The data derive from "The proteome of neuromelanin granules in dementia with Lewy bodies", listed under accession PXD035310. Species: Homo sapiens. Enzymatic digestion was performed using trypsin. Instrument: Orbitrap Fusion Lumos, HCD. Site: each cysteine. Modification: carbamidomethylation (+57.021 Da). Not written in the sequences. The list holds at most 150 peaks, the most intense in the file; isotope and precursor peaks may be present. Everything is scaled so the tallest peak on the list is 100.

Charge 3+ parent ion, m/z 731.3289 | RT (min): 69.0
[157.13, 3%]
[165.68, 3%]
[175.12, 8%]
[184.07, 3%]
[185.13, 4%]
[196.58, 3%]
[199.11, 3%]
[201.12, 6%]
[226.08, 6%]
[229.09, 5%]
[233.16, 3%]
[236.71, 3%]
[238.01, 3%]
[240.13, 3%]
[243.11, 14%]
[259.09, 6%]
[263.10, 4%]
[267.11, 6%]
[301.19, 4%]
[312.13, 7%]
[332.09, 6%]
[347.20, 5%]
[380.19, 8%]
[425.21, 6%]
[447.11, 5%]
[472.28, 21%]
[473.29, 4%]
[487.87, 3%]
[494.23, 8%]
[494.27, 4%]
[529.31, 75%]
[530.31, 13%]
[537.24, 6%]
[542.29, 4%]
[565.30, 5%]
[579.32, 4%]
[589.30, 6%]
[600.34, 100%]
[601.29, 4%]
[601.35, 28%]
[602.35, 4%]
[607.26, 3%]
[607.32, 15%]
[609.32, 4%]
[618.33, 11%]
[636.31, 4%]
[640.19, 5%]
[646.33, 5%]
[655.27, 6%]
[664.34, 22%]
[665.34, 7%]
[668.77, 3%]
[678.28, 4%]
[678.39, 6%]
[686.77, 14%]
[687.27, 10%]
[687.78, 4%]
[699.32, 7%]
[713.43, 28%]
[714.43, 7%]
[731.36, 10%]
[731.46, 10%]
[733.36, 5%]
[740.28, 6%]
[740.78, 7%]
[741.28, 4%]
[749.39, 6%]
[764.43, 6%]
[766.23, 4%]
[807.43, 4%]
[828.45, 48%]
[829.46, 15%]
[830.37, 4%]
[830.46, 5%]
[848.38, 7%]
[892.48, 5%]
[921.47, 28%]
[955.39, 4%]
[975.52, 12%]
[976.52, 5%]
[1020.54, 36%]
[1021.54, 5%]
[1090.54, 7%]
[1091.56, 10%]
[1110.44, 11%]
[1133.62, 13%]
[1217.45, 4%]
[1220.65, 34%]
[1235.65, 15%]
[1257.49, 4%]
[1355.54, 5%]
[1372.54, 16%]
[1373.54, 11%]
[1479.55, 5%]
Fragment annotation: nothing assigned
Rank 1: unassigned
Observed mass: 2190.965 Da